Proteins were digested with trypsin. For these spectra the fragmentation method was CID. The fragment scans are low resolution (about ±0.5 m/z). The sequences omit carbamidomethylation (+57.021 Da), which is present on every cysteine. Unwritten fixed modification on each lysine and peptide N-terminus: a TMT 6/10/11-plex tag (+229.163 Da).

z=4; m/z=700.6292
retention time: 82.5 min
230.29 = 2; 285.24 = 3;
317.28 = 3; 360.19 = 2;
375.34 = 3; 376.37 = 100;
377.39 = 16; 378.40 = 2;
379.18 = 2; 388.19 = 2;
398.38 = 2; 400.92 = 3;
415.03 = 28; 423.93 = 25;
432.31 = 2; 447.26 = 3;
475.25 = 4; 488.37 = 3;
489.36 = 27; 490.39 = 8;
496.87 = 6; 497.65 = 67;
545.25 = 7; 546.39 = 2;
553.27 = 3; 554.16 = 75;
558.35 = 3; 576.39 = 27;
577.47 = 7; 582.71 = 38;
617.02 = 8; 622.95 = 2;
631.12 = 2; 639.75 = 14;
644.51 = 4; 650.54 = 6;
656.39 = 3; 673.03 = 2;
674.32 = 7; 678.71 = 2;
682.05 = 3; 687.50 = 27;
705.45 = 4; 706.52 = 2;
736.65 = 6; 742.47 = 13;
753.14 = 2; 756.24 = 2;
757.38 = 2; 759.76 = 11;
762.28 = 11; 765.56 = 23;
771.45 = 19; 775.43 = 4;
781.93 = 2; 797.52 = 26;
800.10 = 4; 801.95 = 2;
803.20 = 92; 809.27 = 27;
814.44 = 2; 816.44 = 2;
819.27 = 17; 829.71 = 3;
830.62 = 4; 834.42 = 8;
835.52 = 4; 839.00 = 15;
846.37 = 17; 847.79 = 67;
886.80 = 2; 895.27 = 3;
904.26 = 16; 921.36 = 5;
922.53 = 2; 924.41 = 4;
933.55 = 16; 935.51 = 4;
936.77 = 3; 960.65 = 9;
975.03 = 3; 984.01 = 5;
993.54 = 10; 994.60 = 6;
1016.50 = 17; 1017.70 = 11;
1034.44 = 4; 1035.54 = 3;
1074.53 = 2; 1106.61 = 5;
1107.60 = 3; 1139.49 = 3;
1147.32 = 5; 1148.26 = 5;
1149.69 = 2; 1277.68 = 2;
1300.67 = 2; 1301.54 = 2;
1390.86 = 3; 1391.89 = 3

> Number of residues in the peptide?
21 residues in total.

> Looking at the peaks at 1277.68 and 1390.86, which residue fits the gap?
The residue mass of leucine or isoleucine (L/I) is 113.08, which matches the gap of 113.18.

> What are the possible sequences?
SPPYTAFLGNLPYDVTEESIK, probability 99%

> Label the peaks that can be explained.
317.28 b1
376.37 y1
377.39 y1 13C
423.93 b6++
489.36 y2
490.39 y2 13C
497.65 b7++
554.16 b8++
558.35 y3-H2O
576.39 y3
577.47 y3 13C
582.71 b9++
639.75 b10++
656.39 b4-H2O
674.32 b4
757.38 b5-H2O
762.28 y11++
775.43 b5
819.27 y12++
834.42 y5
835.52 y5 13C
846.37 b6
847.79 y13++
904.26 y14++
935.51 y6
993.54 b7
994.60 b7 13C
1016.50 y7-H2O
1106.61 b8
1107.60 b8 13C
1149.69 y8
1277.68 b10
1390.86 b11
1391.89 b11 13C

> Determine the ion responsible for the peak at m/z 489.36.
What appears at m/z 489.36 is y2, namely the last 2 residues (IK), charge 1+.

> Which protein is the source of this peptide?
Eukaryotic translation initiation factor 4B (EIF4B, P23588), residues 93 to 113.

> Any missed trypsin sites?
Zero.

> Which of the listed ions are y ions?
y1, y2, y3, y5, y6, y8, y11, y12, y13 and y14.